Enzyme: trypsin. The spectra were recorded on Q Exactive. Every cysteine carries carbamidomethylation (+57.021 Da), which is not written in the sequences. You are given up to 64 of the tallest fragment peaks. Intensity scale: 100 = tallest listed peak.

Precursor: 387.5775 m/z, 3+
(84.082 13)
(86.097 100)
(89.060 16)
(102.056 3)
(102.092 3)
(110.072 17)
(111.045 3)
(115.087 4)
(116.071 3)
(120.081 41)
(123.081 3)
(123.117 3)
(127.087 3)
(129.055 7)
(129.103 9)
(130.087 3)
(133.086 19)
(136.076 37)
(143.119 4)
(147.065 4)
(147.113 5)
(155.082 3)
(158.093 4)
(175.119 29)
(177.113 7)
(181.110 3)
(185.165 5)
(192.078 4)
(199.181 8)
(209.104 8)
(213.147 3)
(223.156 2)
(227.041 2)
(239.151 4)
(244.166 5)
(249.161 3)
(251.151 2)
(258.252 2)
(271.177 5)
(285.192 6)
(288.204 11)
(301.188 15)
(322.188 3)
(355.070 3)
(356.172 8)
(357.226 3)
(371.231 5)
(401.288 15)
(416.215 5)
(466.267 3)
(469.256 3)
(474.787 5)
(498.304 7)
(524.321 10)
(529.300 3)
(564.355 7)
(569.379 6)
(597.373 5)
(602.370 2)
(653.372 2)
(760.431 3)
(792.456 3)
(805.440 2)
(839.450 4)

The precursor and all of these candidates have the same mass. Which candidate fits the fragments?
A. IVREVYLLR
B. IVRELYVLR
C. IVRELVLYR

The peptide is IVREVYLLR (A).

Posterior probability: 99%
Fragment ions: 86.10 = imm L/I | 102.06 = imm E | 136.08 = imm Y | 158.09 = y1-NH3 | 175.12 = y1 | 185.17 = a2 | 271.18 = y2-NH3 | 288.20 = y2 | 401.29 = y3 | 466.27 = y7-NH3(2+) | 474.79 = y7(2+) | 498.30 = b4 | 524.32 = y8(2+) | 564.36 = y4 | 569.38 = a5 | 597.37 = b5 | 760.43 = b6 | 792.46 = y6
Another precursor seems to contribute: FAHLYLDGPK (3+), giving 147.11 = y1 | 244.17 = y2 | 301.19 = y3 | 356.17 = b3 | 416.22 = y4 | 469.26 = b4 | 529.30 = y5